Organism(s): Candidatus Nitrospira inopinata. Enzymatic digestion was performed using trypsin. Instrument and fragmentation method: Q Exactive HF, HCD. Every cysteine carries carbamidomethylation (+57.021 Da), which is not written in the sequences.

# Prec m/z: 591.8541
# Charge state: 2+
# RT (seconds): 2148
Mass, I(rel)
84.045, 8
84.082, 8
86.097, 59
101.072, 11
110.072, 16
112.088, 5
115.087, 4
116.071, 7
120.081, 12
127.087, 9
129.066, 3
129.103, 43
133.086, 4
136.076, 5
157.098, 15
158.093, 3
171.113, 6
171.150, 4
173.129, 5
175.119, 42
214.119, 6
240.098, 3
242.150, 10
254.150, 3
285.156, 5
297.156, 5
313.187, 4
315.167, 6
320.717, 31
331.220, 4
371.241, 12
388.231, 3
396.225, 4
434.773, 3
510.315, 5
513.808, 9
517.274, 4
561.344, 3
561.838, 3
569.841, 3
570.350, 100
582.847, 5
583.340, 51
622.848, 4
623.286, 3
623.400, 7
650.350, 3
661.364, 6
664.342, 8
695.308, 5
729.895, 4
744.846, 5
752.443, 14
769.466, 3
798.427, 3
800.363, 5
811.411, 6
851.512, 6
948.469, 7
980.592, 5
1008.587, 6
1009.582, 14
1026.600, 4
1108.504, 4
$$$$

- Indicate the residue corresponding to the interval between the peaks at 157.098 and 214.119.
  The distance between the peaks is 57.021, which fits the residue mass of glycine (G), 57.021.

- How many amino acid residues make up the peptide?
  The peptide has 10 residues.

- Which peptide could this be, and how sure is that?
  [+43.0058]-IGTVEIRPVR 90%

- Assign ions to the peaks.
  y1: 175.119
y3: 371.241
y5^2: 320.717
y6: 769.466
y7^2: 434.773
y9: 1026.600
y9^2: 513.808
b1: 157.098
b2: 214.119
b3: 315.167
b9: 1008.587
y1-NH3: 158.093
y4-NH3: 510.315
y5-NH3: 623.400
y6-NH3: 752.443
y7-NH3: 851.512
y9-NH3: 1009.582
b3-H2O: 297.156
b4-H2O: 396.225
a1: 129.103
a9: 980.592
p-H2O^2: 582.847
p-NH3^2: 583.340
Imm-E-H2O: 84.045
Imm-L/I: 86.097
Imm-R-NH3: 112.088

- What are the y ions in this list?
  y1, y3, y5, y6, y7 and y9.